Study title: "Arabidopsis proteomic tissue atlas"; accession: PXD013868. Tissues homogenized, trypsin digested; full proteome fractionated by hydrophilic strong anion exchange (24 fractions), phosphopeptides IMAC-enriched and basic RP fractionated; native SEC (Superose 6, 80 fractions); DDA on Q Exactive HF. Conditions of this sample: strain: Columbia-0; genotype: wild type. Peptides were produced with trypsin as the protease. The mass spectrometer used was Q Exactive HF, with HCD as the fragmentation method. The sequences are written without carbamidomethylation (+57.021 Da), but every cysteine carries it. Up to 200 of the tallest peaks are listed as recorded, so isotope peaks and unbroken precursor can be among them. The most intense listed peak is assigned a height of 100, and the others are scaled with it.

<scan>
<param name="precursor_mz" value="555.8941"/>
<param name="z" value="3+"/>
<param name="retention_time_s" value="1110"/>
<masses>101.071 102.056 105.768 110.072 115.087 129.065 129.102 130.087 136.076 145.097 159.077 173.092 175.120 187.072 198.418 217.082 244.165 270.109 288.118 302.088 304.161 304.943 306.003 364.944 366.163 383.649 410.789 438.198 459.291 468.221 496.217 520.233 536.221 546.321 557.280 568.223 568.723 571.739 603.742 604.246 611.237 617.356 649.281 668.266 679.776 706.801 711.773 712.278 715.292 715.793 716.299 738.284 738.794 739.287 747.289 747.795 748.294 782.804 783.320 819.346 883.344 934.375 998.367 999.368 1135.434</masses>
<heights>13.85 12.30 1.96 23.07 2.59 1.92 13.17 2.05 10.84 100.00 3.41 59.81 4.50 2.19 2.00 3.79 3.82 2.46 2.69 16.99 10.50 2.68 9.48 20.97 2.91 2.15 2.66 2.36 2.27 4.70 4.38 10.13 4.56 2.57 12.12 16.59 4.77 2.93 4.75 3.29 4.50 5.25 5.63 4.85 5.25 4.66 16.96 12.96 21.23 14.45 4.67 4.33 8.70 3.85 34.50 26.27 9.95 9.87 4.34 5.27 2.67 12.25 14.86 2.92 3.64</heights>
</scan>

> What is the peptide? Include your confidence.
TAASEAHDSM[Oxidation]ESEER
Conf.: 99%
Not ruled out: none close

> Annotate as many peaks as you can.
175.120,y1+
304.161,y2+
520.233,y4+
649.281,y5+
883.344,y7+
998.367,y8+
1135.434,y9+
568.223,y9++
603.742,y10++
668.266,y11++
711.773,y12++
747.289,y13++
782.804,y14++
173.092,b2+
783.320,b8+
819.346,y7-CH4SO+
934.375,y8-CH4SO+
536.221,y9-CH4SO++
571.739,y10-CH4SO++
679.776,y12-CH4SO++
715.292,y13-CH4SO++
738.284,y13-H2O++
738.794,y13-NH3++
145.097,a2+
159.077,internal-AS
217.082,internal-SE
270.109,internal-ASE-H2O
288.118,internal-ASE
102.056,imm. E
110.072,imm. H
568.723,y9++ isotope
604.246,y10++ isotope
712.278,y12++ isotope
715.793,y13-CH4SO++ isotope
716.299,y13-CH4SO++ 2nd isotope
747.795,y13++ isotope
748.294,y13++ 2nd isotope
999.368,y8+ isotope

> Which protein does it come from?
RRM domain-containing protein (C24_LOCUS15513, A0A5S9XK88), residues 6 to 20 (shared; other genes: 2).

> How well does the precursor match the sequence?
The m/z should be 555.8934 in theory, so the error is +1.2 ppm.

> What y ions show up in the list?
y1, y2, y4, y5, y7, y8, y9, y10, y11, y12, y13 and y14.